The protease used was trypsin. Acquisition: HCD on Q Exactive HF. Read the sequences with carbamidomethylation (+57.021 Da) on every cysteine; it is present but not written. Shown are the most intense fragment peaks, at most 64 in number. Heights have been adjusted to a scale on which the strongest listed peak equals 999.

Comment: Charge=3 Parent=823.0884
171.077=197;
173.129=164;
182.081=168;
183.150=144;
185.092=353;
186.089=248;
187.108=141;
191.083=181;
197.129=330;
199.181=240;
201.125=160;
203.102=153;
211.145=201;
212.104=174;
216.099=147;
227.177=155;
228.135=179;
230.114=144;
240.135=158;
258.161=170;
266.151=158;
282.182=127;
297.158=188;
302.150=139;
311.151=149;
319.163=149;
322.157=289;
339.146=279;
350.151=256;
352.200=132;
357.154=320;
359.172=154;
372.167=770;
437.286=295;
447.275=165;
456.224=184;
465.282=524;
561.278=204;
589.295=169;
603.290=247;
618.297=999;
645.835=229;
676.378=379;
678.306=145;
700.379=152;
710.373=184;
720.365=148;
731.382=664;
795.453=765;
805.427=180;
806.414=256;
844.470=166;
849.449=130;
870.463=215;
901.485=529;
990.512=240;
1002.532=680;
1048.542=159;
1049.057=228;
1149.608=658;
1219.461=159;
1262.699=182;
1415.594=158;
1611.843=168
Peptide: ANWVQEKPDHLFTGLIGGTNNR - 0.99
Modifications: none; Formula: C109H167N33O33; Calculated monoisotopic mass: 2466.2404 Da; Share of listed intensity explained: 42%; Bond coverage: 13 of 21; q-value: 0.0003; Neutral mass: 2466.243 Da; Peptide ends: one end was not made by the enzyme
Annotated peaks: 561.278 -> y_5, 618.297 -> y_6, 731.382 -> y_7, 844.470 -> y_8, 901.485 -> y_9, 1002.532 -> y_10, 1149.608 -> y_11, 1262.699 -> y_12, 700.379 -> y_13²⁺, 1611.843 -> y_15, 806.414 -> y_15²⁺, 870.463 -> y_16²⁺, 1048.542 -> y_19²⁺, 186.089 -> b_2, 372.167 -> b_3, 603.290 -> b_10²⁺, 990.512 -> y_18-NH3²⁺, 216.099 -> GGT internal, 228.135 -> IGG internal